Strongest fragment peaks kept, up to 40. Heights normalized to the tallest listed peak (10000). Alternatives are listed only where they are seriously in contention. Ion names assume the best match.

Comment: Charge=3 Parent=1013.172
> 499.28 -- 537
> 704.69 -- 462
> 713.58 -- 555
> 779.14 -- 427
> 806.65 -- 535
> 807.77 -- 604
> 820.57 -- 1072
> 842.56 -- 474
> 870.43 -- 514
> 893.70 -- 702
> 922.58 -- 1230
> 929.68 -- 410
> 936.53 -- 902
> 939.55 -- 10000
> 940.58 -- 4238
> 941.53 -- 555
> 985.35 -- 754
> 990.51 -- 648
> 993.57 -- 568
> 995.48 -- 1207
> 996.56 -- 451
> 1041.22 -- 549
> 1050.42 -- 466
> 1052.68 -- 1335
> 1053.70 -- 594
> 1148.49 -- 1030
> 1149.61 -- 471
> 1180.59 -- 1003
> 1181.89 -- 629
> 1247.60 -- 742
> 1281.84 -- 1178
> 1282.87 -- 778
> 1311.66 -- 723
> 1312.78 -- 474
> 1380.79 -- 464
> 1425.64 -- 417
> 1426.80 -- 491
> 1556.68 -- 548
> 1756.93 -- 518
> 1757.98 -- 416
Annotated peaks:
* 499.28 = y4
* 713.58 = b11^2
* 779.14 = b12^2
* 820.57 = b13-18^2
* 842.56 = y7
* 922.58 = y8-17
* 929.68 = b15^2
* 936.53 = y16-18^2 or y23^3
* 939.55 = y8
* 940.58 = y8 13C
* 1052.68 = y9
* 1053.70 = y9 13C
* 1148.49 = b9
* 1149.61 = b9 13C
* 1180.59 = y10
* 1281.84 = y11
* 1282.87 = y11 13C
* 1311.66 = b10
* 1312.78 = b10 13C
* 1380.79 = y12
* 1425.64 = b11
* 1556.68 = b12
* 1756.93 = b14
* 1757.98 = b14 13C
ID: TEEEEFRNIYNMTVTQIPTNKPVQR, probability 90%
Modifications: none; Chemical formula: C131H209N37O44S; Monoisotopic mass: 3036.4975 Da; Matched intensity: 75%; Bonds covered: 11 of 24; From protein: Protein translocase subunit SecA 1 (secA1, A6QF62); Measured neutral mass: 3036.494 Da; Residues the ladder does not order: T1-I9, T19-K21, P22-R25

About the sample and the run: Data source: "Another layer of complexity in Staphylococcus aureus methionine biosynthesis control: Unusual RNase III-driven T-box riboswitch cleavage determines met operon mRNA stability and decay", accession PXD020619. The sample under study is from Staphylococcus aureus subsp. aureus str. Newman. Protease for the digest: trypsin. Fragment masses are of low resolution, good to about 0.5 m/z.